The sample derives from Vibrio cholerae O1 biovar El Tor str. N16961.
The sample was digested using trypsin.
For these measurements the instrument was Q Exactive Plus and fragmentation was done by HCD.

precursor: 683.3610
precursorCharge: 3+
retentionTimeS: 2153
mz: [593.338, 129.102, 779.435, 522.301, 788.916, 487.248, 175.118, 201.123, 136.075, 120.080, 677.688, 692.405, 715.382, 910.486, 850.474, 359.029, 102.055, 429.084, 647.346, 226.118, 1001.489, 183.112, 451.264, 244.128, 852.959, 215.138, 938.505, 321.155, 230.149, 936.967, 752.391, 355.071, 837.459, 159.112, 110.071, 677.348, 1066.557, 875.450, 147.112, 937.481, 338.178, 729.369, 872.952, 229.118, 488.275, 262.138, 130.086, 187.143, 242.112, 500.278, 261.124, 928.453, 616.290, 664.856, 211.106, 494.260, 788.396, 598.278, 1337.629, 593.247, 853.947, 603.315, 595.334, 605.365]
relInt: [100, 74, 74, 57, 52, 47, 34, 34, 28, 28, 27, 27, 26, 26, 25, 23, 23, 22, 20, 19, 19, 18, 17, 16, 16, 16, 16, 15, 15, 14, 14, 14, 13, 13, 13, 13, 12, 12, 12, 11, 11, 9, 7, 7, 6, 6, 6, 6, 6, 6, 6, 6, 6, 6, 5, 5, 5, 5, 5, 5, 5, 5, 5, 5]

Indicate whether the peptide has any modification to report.
None.

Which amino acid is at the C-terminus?
R, that is, arginine.

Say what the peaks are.
175.12,y1
488.28,y4
603.32,y5
494.26,y8^2
664.86,y11^2
715.38,y12^2
788.92,y13^2
852.96,y14^2
910.49,y15^2
229.12,b2
872.95,b15^2
937.48,b16^2
211.11,b2-H2O
928.45,b16-H2O^2
102.06,a1
201.12,a2
677.35,parent-H2O^3
677.69,parent-NH3^3
120.08,imm. F

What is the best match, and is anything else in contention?
EVDKFTVIELDRDLAER
Estimated confidence: 0.99
Runners-up: none close

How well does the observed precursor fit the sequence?
The calculated value is m/z 683.3601, and the resulting error is +1.3 ppm.